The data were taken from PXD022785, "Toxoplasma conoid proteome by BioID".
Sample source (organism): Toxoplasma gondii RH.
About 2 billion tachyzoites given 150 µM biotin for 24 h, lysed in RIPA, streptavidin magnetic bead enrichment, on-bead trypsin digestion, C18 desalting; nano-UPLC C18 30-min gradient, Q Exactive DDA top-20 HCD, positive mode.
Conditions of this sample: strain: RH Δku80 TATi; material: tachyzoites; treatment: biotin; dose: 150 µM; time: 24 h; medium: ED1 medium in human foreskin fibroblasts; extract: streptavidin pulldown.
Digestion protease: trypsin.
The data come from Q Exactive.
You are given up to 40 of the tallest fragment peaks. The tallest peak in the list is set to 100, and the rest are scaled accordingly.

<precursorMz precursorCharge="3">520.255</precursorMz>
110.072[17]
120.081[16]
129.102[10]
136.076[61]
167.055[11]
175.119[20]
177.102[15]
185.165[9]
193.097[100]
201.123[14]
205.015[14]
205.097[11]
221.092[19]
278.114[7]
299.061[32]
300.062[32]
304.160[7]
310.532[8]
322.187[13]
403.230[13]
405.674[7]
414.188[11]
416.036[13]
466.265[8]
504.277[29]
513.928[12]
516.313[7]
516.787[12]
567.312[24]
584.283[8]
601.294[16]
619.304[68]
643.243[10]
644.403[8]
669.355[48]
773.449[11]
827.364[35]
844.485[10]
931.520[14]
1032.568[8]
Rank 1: LAHFDQDIDTVER - 0.99
Molecular formula: C67H103N19O24; Backbone bonds with an ion: 8 of 12; From protein: ATPase, AAA family domain-containing protein (BN1205_062690, B6KM09); Protein positions: 558-570; Taxon: Toxoplasma gondii; Order not shown by the fragments: L1-H3, F4-D5, Q6-D7
Annotated peaks: y5 619.304, b7 827.364, y4 504.277, y1 175.119, imm H 110.072, y5-H2O 601.294, imm F 120.081, b3 322.187, y3 403.230, b7^2 414.188, b5 584.283, y2 304.160, b7-NH3^2 405.674
Another precursor seems to contribute: GYGFTTSAEKEIVR, 3+, precursor 519.94. Ions: b2 221.092, b3 278.114, y4 516.313, y6 773.449, y7 844.485, y8 931.520, y9 1032.568